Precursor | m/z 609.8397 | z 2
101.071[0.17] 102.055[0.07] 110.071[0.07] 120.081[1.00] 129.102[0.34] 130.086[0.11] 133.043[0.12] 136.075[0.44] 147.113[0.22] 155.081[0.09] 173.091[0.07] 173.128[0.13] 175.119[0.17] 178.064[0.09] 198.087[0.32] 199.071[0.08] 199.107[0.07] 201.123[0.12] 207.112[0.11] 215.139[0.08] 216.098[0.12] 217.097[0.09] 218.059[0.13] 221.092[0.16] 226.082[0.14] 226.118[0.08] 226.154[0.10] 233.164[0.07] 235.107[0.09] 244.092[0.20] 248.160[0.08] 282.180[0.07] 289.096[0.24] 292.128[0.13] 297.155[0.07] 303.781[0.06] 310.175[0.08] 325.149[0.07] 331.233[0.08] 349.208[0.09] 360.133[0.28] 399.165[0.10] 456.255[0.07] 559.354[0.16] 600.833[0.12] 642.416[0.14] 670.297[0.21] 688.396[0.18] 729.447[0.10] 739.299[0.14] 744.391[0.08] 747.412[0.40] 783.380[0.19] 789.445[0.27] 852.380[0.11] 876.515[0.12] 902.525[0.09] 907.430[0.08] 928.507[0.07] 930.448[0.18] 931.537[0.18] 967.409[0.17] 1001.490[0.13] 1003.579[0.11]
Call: QSTLTEALSLR (99%)
Error: +2.7 ppm
Bonds covered: 6 of 10
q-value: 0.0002
From protein: Mucosa-associated lymphoid tissue lymphoma translocation protein 1 homolog (LOC116307520, A0A6P8J277)
Location: 519-529
Order not fixed by the main ion series: Q1-S2, A7-L10
Ion assignments: b2-H2O+ 198.09 | y7+ 789.45 | y6+ 688.40 | a1+ 101.07 | y1+ 175.12 | y5+ 559.35 | prec-H2O++ 600.83 | b2+ 216.10 | y9+ 1003.58 | y8+ 902.53 | b2-NH3+ 199.07 | immonium E 102.06

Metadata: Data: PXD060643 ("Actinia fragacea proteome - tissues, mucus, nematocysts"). Source organism: Actinia fragacea. Experimental condition: material: nematocysts; extract: SDT buffer protein extract, trypsin digest. Protein cleavage by trypsin. What were the spectra measured on? Q Exactive HF.